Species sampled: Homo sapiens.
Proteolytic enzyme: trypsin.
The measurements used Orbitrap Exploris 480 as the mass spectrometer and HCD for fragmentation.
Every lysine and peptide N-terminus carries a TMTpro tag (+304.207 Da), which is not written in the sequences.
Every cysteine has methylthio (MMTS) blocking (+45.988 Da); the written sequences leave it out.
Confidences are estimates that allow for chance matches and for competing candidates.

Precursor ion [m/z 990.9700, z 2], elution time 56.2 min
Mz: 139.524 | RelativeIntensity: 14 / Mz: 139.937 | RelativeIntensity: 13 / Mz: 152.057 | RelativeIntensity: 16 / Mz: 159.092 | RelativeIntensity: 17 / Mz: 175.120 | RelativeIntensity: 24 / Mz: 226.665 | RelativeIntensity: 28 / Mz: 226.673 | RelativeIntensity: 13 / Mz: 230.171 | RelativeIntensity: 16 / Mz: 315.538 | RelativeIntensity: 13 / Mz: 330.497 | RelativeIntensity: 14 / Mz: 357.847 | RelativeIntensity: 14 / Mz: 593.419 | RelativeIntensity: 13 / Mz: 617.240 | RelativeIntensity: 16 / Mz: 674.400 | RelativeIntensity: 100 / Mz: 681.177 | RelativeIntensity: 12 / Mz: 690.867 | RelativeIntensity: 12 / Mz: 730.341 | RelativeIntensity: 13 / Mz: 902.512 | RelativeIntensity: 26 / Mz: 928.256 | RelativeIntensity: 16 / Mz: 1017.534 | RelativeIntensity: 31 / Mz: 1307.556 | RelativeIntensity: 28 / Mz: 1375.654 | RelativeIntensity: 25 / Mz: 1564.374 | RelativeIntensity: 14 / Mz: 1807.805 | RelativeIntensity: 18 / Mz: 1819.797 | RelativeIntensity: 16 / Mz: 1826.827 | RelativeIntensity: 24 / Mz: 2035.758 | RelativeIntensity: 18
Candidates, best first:
- GEDGEGDDLDLWTVR [90%]
Chemical formula: C78[13C]7H130N20[15N]2O32 | Theoretical neutral mass: 1979.9397 Da | Error: -7.2 ppm | Share of listed intensity explained: 45% | Backbone bonds with an ion: 5 of 14 | Source protein: Stromal cell-derived factor 2-like protein 1 (SDF2L1, Q9HCN8) | Protein positions: 134-148 | Protein's organism: Homo sapiens | Measured neutral mass: 1979.925 Da | Specificity: one end was not made by the enzyme | Residues the ladder does not order: G1-D3, G4-D7, L9-D10, L11-V14
Annotation: immonium W 159.092 | y1 175.120 | y5 674.400 | y7 902.512 | y8 1017.534 | b10 1307.556 | y12 1375.654